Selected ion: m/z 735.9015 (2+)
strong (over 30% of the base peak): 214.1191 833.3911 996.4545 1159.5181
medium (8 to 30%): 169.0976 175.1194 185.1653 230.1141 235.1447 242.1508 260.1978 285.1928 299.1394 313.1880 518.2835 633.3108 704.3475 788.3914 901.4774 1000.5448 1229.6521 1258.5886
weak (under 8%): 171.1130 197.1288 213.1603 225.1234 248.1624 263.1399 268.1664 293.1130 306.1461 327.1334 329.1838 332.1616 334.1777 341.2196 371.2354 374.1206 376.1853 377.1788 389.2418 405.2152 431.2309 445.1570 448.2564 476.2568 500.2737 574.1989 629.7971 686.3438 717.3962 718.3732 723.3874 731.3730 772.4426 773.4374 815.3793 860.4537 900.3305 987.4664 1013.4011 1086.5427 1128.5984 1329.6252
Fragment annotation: 175.12 -> y1, 731.37 -> y6, 788.39 -> y7, 901.48 -> y8, 1000.54 -> y9, 1128.60 -> y10, 1229.65 -> y11, 242.15 -> b2, 225.12 -> b2-NH3
Candidate sequences:
- LQTQVIGGELQER - secure, 99%
Modifications: none
Theoretical neutral mass: 1469.7838 Da
Cleavages seen: 7 of 12
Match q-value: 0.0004
Precursor neutral mass: 1469.788 Da
Likely also present: AAAVYYEADEELK, 2+, precursor 736.35. Ions: 214.12 -> b3, 260.20 -> y2, 313.19 -> b4, 389.24 -> y3, 518.28 -> y4, 633.31 -> y5, 704.35 -> y6, 833.39 -> y7, 996.45 -> y8, 1159.52 -> y9, 1258.59 -> y10, 1329.63 -> y11

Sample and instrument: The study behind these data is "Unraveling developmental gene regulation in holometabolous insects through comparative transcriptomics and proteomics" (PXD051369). Organism(s): Bombyx mori. Conditions of this sample: material: whole animal; time: pupa, day 3 post-pupation; stage: pupa. Proteins were subjected to digestion with trypsin. Instrument: Orbitrap Exploris 480, HCD.